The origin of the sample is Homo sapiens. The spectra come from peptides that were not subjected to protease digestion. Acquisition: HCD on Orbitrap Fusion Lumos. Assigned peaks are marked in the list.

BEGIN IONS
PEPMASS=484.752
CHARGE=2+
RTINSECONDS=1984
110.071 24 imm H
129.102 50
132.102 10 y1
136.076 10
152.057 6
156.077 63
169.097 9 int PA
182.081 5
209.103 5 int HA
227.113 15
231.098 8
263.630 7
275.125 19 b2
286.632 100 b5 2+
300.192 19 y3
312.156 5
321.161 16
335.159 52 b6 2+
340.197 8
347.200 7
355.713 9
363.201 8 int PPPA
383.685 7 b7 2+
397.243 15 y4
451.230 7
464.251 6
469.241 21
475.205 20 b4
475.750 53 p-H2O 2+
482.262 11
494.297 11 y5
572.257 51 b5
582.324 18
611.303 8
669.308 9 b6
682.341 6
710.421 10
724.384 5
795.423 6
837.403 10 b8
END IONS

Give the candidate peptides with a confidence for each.
HHAEPPPAL
Reliability: firm, 99%

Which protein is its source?
Zinc finger protein 319 (ZNF319, Q9P2F9), residues 23 to 31.

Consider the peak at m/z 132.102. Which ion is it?
m/z 132.102 = y1; the last residue (L), charge 1+.

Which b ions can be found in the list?
b2, b4, b5, b6, b7 and b8.

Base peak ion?
m/z 286.632, ion b5 2+, the first 5 residues (HHAEP), charge 2+.